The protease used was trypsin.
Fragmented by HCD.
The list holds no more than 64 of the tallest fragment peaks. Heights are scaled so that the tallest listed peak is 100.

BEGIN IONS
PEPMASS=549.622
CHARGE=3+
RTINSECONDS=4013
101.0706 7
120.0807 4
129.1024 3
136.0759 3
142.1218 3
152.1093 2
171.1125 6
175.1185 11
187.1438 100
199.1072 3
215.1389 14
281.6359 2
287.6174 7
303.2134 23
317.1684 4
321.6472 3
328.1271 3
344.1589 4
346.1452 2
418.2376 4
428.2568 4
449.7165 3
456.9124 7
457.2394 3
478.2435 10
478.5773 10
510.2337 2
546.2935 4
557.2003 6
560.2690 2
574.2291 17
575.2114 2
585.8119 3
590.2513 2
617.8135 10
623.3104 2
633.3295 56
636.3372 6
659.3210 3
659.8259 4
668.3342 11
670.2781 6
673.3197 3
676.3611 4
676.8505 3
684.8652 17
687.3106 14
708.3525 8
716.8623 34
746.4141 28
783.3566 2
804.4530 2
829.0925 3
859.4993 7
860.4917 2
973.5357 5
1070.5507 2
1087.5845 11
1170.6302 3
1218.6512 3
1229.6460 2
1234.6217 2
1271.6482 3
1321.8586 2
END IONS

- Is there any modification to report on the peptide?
  Reportable modification: yes; oxidation on M5.

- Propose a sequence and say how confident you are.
  TLPTM(+15.99)NNLISQDKR - 99%

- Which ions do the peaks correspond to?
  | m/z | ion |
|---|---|
| 175.12 | y1 |
| 303.21 | y2 |
| 152.11 | y2^2 |
| 418.24 | y3 |
| 546.29 | y4 |
| 633.33 | y5 |
| 317.17 | y5^2 |
| 746.41 | y6 |
| 859.50 | y7 |
| 973.54 | y8 |
| 1087.58 | y9 |
| 1234.62 | y10 |
| 617.81 | y10^2 |
| 668.33 | y11^2 |
| 716.86 | y12^2 |
| 478.24 | y12^3 |
| 215.14 | b2 |
| 560.27 | b5 |
| 1070.55 | y9-NH3 |
| 585.81 | y10-CH4SO^2 |
| 636.34 | y11-CH4SO^2 |
| 659.32 | y11-H2O^2 |
| 659.83 | y11-NH3^2 |
| 684.87 | y12-CH4SO^2 |
| 708.35 | y12-NH3^2 |
| 187.14 | a2 |
| 171.11 | internal PT-CO |
| 199.11 | internal PT |
| 346.15 | internal PTM(+15.99) |
| 574.23 | internal PTM(+15.99)NN |
| 687.31 | internal PTM(+15.99)NNL |
| 101.07 | imm(Q) |
| 478.58 | y12^3 iso1 |